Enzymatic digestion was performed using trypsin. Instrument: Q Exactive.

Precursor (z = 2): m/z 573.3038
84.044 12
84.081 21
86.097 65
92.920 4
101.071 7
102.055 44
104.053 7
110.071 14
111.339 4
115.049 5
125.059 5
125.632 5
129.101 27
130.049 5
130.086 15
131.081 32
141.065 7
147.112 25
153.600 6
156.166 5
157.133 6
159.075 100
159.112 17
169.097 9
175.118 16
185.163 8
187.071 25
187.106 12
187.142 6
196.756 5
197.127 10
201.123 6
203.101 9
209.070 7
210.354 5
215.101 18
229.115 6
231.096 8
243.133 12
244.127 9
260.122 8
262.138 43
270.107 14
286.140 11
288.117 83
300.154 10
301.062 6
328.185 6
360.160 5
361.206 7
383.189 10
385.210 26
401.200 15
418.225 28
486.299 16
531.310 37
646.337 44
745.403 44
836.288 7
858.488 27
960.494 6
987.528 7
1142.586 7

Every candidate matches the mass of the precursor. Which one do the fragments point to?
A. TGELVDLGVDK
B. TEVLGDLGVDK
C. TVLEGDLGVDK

Answer: A

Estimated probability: 99%
Annotation: 84.044 = imm E-H2O | 84.081 = imm K-NH3 | 86.097 = imm L/I | 102.055 = imm E | 129.101 = y1-H2O | 130.086 = y1-NH3 | 131.081 = a2 | 141.065 = b2-H2O | 147.112 = y1 | 159.075 = b2 | 187.071 = internal GE | 187.106 = internal VD-CO | 201.123 = internal DL-CO | 215.101 = internal VD | 229.115 = internal DL | 243.133 = internal EL | 244.127 = y2-H2O | 260.122 = a3 | 262.138 = y2 | 270.107 = b3-H2O | 286.140 = internal DLG | 288.117 = b3 | 300.154 = internal GEL | 328.185 = internal LVD | 361.206 = y3 | 383.189 = b4-H2O | 401.200 = b4 | 418.225 = y4 | 531.310 = y5 | 646.337 = y6 | 745.403 = y7 | 858.488 = y8 | 987.528 = y9